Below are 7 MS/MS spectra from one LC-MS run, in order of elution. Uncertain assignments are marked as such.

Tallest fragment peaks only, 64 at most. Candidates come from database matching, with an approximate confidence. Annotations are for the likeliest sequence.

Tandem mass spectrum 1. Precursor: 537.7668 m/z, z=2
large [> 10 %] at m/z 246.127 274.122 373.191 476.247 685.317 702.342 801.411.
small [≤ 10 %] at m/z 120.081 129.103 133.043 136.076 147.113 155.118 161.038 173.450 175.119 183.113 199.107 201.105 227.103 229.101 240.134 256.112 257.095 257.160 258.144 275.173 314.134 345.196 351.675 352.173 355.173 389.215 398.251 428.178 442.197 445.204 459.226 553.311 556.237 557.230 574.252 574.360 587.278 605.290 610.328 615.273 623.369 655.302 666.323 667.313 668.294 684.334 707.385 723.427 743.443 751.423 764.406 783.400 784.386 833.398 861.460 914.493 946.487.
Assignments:
147.113 y1
275.173 y2
389.215 y3
476.247 y4
605.290 y5
702.342 y6
351.675 y6 2+
801.411 y7
914.493 y8
274.122 b2
373.191 b3
129.103 y1-H2O
257.160 y2-H2O
258.144 y2-NH3
587.278 y5-H2O
684.334 y6-H2O
685.317 y6-NH3
783.400 y7-H2O
784.386 y7-NH3
256.112 b2-H2O
133.043 a1
246.127 a2
345.196 a3
199.107 int. PE-CO
227.103 int. PE
314.134 int. PES
428.178 int. PESN
556.237 int. PESNQ
First choice: C[+57.0215]LVPESNQK
Confidence: 99%
Mods: carbamidomethylation on C1; Bonds covered: 8 of 8; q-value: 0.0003; Specificity: one end was not made by the enzyme

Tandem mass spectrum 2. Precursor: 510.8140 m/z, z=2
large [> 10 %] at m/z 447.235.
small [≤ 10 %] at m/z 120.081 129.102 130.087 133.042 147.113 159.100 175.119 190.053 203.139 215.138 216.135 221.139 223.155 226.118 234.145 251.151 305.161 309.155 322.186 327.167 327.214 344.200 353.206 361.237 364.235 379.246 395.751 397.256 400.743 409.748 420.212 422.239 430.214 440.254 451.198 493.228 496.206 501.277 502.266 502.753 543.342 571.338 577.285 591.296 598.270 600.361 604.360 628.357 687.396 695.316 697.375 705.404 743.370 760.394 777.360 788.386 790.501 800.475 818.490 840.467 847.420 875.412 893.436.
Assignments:
203.139 y2
379.246 b3
604.360 b5
705.404 b6
353.206 b6 2+
818.490 b7
409.748 b7 2+
361.237 b3-H2O
687.396 b6-H2O
344.200 b6-H2O 2+
800.475 b7-H2O
400.743 b7-H2O 2+
First choice: KIHPQTIIA
Confidence: 45%

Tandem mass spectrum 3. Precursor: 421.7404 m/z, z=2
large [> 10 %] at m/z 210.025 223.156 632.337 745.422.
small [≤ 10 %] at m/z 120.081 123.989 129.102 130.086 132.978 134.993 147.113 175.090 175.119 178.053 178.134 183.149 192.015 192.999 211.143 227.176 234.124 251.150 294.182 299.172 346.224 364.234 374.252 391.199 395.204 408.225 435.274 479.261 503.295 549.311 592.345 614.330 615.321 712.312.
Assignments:
175.119 y1
374.252 y3
503.295 y4
632.337 y5
745.422 y6
211.143 b2
614.330 y5-H2O
183.149 a2
First choice: PLEEAKR
Confidence: 98%
Mods: none; Bonds covered: 5 of 6; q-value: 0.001; Specificity: one end was not made by the enzyme

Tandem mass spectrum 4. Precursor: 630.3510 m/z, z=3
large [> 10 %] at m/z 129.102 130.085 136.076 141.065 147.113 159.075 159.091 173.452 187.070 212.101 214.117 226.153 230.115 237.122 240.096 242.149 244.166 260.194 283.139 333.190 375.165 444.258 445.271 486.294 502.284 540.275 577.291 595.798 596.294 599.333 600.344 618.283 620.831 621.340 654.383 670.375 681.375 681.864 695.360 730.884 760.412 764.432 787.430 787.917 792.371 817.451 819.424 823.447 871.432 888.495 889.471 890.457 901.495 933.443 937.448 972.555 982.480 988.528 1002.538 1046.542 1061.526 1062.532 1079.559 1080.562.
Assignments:
147.113 y1
244.166 y2
764.432 y8
901.495 y9
988.528 y10
787.430 b6
695.360 b12 2+
730.884 b13 2+
129.102 y1-H2O
130.085 y1-NH3
226.153 y2-H2O
159.091 imm W
First choice: RFPVWTISHAGHALAPK isolated at M+1
Confidence: 99%
Mods: none; Bonds covered: 8 of 16; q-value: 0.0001

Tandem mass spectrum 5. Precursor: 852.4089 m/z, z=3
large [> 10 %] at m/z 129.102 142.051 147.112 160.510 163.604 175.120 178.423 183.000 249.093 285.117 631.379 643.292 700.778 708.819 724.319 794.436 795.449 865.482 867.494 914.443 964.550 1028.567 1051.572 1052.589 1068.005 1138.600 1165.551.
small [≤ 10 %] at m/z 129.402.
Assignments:
147.112 y1
631.379 y6
794.436 y7
865.482 y8
964.550 y9
1051.572 y10
1138.600 y11
643.292 b13 2+
708.819 b14 2+
129.102 y1-H2O
285.117 b4-H2O
First choice: GGTSPAKEDANQEMSSVAYSNLAVK isolated at M+1
Confidence: 90%
Mods: none; Bonds covered: 8 of 24; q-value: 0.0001

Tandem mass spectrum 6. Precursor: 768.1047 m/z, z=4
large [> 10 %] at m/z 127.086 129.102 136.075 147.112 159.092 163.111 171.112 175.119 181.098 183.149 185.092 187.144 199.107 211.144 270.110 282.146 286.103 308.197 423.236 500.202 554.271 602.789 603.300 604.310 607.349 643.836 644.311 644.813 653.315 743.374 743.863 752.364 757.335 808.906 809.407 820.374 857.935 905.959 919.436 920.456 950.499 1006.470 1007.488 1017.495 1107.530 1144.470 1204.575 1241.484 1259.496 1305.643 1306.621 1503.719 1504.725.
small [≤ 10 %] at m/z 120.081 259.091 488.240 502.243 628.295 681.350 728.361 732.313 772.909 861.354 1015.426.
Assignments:
175.119 y1
423.236 y3
820.374 y6
919.436 y7
1006.470 y8
1107.530 y9
554.271 y9 2+
1204.575 y10
602.789 y10 2+
1305.643 y11
653.315 y11 2+
1503.719 y13
752.364 y13 2+
808.906 y14 2+
905.959 y16 2+
604.310 y16 3+
270.110 b3
500.202 b5
628.295 b6
757.335 b7
1015.426 b9
1144.470 b10
1259.496 b11
644.311 y11-H2O 2+
644.813 y11-NH3 2+
743.374 y13-H2O 2+
743.863 y13-NH3 2+
1241.484 b11-H2O
127.086 a2
171.112 int. PT-CO
181.098 int. PT-H2O
183.149 int. PL-CO
199.107 int. PT
211.144 int. PL
259.091 int. EE
308.197 int. PPL
607.349 int. PPLPTT
120.081 imm F
136.075 imm Y
809.407 y14 2+ 13C
1504.725 y13 13C
First choice: GPDETKEEEEDPPLPTTPTSVN[-17.0265]YHFTR
Confidence: 70%

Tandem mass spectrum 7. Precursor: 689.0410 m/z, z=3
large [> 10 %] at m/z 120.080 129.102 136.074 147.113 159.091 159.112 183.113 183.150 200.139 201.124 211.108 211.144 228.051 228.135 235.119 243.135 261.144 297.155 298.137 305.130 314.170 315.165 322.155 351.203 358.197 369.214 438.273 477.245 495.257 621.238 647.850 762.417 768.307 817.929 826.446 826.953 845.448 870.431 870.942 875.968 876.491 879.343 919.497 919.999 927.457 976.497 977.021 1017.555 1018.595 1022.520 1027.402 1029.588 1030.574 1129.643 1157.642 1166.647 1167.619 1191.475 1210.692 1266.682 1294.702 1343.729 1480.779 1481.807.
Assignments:
261.144 y2
358.197 y3
495.257 y4
762.417 y13 2+
826.446 y14 2+
875.968 y15 2+
919.497 y16 2+
228.135 b2
315.165 b3
243.135 y2-H2O
477.245 y4-H2O
817.929 y14-NH3 2+
211.108 b2-NH3
297.155 b3-H2O
298.137 b3-NH3
845.448 b15-H2O 2+
200.139 a2
120.080 imm F
826.953 y14 2+ 13C
919.999 y16 2+ 13C
First choice: LNSVQSSERPLFLVHPIE
Confidence: 90%
Mods: none; Bonds covered: 7 of 17; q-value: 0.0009; Specificity: one end was not made by the enzyme

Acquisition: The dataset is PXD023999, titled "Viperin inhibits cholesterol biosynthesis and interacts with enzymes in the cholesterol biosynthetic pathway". Sampled organism(s): Homo sapiens. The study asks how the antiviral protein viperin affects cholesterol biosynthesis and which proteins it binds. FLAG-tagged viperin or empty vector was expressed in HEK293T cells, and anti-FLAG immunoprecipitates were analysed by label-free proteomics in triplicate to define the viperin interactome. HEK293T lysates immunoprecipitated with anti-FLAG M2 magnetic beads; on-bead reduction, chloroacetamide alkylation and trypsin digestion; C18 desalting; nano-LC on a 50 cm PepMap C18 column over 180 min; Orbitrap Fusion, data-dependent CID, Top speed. Sample conditions: strain: HEK293T; material: cells; genotype: 3x-FLAG-viperin overexpression; treatment: anti-FLAG pull-down; extract: anti-FLAG immunoprecipitation. Cleavage enzyme: trypsin. The instrument was Orbitrap Fusion, and the fragmentation method was HCD.